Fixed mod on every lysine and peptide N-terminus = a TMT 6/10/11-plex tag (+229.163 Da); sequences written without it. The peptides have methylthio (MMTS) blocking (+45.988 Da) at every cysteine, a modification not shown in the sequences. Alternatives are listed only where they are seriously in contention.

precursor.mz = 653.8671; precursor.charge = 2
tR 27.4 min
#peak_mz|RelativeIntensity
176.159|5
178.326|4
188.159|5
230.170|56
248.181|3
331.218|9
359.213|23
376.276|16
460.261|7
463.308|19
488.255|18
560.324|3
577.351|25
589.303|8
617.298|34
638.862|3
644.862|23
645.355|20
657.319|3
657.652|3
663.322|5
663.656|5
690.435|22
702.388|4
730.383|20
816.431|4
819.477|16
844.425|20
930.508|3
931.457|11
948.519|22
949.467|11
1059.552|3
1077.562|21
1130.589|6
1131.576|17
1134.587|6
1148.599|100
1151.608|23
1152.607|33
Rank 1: Q[Deamidated]EELNSK [firm, 99%]
Modifications: deamidation on Q1
Cleavages seen: 6 of 6
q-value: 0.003
Protein: Myosin light chain 3 (Myl3, P09542)
Organism: Mus musculus
Neutral mass: 1305.720 Da
Fragment assignments:
y1: 376.276
y2: 463.308
y3: 577.351
y4: 690.435
y5: 819.477
y6: 948.519
b1: 359.213
b2: 488.255
b3: 617.298
b4: 730.383
b5: 844.425
b6: 931.457
y3-NH3: 560.324
y6-H2O: 930.508
a1: 331.218
a2: 460.261
a3: 589.303
a4: 702.388
a5: 816.431
precursor-H2O^2+: 644.862
precursor-NH3^2+: 645.355
tag ion: 230.170

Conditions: The sample comes from Mus musculus. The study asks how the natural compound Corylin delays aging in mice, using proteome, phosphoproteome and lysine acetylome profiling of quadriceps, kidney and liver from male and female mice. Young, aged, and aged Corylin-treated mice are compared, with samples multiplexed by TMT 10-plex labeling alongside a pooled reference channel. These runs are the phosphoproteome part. Recorded for this sample: strain: C57BL/6J; material: quadriceps muscle; extract: TiO2 phosphopeptide enrichment (acetyl-lysine flow-through); sex: male; mixed groups: young, aged, aged + Corylin, pooled reference. Protease used: trypsin. Measured on Orbitrap Fusion Lumos.